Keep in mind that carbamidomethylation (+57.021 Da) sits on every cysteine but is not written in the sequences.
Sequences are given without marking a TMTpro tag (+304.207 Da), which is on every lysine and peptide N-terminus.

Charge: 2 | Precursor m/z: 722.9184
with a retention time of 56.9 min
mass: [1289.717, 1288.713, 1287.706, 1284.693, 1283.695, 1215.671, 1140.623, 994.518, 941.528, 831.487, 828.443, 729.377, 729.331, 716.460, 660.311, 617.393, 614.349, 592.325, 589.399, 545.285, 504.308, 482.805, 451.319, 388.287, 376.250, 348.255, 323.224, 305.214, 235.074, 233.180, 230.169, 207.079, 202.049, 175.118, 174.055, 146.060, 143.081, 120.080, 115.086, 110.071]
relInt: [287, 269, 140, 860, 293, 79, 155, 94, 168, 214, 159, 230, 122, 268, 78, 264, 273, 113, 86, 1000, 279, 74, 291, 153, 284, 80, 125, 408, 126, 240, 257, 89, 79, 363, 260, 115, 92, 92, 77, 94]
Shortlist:
- AQLVDM(+31.99)K: 0.90
Modified residues: dioxidation on M6; Theoretical neutral mass: 1443.8252 Da; Error: -2.1 ppm; Intensity explained: 35%; Cleavages seen: 6 of 6; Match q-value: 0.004; Protein's organism: Homo sapiens; Neutral mass: 1443.822 Da; Order not fixed by the main ion series: none
Identified fragments: 305.21 whole tag, 451.32 y1, 376.25 b1, 504.31 b2, 614.35 y2, 716.46 b4, 617.39 b3, 729.38 y3, 831.49 b5, 941.53 y5, 828.44 y4, 994.52 b6, 589.40 a3, 348.26 a1

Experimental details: This sample is of Homo sapiens origin. The proteins had been digested by trypsin. Spectra from Orbitrap Exploris 480, fragmentation method HCD.